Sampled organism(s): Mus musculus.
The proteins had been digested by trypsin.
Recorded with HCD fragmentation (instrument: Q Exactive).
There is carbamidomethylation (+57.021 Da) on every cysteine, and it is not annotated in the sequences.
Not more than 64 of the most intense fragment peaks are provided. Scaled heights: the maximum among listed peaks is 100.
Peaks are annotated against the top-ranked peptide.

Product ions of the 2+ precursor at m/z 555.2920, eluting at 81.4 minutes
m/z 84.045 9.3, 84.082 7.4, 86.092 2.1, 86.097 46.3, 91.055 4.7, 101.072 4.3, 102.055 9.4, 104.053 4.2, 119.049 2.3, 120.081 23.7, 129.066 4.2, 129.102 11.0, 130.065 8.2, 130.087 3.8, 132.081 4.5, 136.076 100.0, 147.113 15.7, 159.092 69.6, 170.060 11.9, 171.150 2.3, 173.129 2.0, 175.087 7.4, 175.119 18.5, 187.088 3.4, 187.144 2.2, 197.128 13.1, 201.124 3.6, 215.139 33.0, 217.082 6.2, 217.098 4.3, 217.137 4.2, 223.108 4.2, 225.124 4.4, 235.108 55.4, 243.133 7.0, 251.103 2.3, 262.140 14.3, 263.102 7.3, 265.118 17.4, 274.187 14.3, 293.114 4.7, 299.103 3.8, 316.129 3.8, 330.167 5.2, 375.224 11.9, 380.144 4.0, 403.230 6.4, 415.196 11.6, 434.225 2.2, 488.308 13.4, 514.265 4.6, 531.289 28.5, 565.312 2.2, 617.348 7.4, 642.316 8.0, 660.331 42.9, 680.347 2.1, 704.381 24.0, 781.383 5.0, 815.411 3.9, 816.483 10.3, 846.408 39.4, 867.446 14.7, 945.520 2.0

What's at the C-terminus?
K = lysine.

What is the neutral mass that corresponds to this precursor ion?
By the relation M = (m/z − 1.00728) × 2, M is 1108.569 Da.

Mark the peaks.
* 147.113 = y1 +K
* 262.140 = y2 +D
* 375.224 = y3 +L
* 488.308 = y4 +I
* 617.348 = y5 +E
* 704.381 = y6 +S
* 867.446 = y7 +Y
* 434.225 = y7(2+)
* 243.133 = b2 +EL
* 129.102 = y1-H2O
* 130.087 = y1-NH3
* 225.124 = b2-H2O
* 102.055 = a1
* 215.139 = a2
* 330.167 = int SEI
* 380.144 = int YSE
* 84.045 = immonium E-H2O
* 84.082 = immonium K-NH3
* 86.097 = immonium L/I
* 136.076 = immonium Y

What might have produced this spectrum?
ELYSEILDK
Match probability: 0.99

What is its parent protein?
Large ribosomal subunit protein bL28m (Mrpl28, Q9D1B9), residues 113 to 121.

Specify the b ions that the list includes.
b2.

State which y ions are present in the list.
y1, y2, y3, y4, y5, y6 and y7.